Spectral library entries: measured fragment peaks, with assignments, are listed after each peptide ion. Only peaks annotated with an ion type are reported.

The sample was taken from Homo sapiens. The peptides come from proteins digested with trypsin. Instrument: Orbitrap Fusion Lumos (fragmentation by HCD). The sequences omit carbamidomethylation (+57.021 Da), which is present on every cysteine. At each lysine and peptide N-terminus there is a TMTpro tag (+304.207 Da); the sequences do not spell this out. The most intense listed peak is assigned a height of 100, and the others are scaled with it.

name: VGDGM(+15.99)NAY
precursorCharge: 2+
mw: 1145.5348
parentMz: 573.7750
Mz: [633.353,780.388,576.331,404.283,182.081,716.390,461.305,136.076,894.430,158.092,830.432,253.118,376.288,762.377,262.086,186.087,230.077,305.214,319.107,615.342,173.056,205.064,866.435]
intensity: [100,45,27,25,12,10,10,9,8,7,6,6,6,5,5,4,3,3,3,2,2,2,2]
label: ["b4+","b5+","b3+","b1+","y1+","b5-CH4SO+","b2+","imm Y","b6+","internal NA-CO","b6-CH4SO+","y2+","a1+","b5-H2O+","internal M(+15.99)N","internal NA","internal GDG","cleaved tag","internal GM(+15.99)N","b4-H2O+","internal GD","internal GM(+15.99)","a6+"]
ID confidence: 99%